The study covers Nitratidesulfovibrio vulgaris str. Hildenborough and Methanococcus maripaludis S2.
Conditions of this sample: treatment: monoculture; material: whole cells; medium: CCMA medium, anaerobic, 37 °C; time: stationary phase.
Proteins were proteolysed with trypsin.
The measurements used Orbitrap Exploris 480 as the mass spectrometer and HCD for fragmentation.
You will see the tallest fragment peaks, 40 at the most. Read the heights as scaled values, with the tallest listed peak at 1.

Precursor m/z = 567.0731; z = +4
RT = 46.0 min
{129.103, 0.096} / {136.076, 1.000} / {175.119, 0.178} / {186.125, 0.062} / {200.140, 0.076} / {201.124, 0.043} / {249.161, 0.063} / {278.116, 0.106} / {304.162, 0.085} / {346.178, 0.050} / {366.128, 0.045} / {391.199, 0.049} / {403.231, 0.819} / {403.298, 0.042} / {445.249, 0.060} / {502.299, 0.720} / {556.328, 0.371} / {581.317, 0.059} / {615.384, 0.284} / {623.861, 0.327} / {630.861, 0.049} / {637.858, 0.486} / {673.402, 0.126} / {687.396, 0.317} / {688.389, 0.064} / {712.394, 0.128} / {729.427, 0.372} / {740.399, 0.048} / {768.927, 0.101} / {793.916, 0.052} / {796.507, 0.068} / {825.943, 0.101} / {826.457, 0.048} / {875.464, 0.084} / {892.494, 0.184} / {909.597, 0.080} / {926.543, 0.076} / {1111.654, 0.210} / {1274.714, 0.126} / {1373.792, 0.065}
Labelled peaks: 136.076: immonium Y, 175.119: y1, 186.125: b2, 201.124: int LS, 278.116: int YN, 304.162: y2, 366.128: int SDY, 391.199: int YNL, 403.231: y3, 502.299: y4, 556.328: b10++, 615.384: y5, 637.858: b11++, 687.396: b12++, 712.394: y6-NH3, 729.427: y6, 768.927: b13++, 796.507: b7, 825.943: b14++, 875.464: y7-NH3, 892.494: y7, 909.597: b8, 1111.654: b10, 1274.714: b11, 1373.792: b12
Best match: GKLIRDLLSDYVYNLVVER
Probability correct: 99%
Mods: none | Chemical formula: C103H169N27O30 | Calculated mass: 2264.2529 Da | Mass error: +4.6 ppm | Explained intensity: 83% | Bond coverage: 12 of 18 | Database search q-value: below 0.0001 | Protein: Threonine--tRNA ligase (thrS, Q6M057) | Position in protein: 227-245 | Order not fixed by the main ion series: G1-K2, L3-L7, S9-D10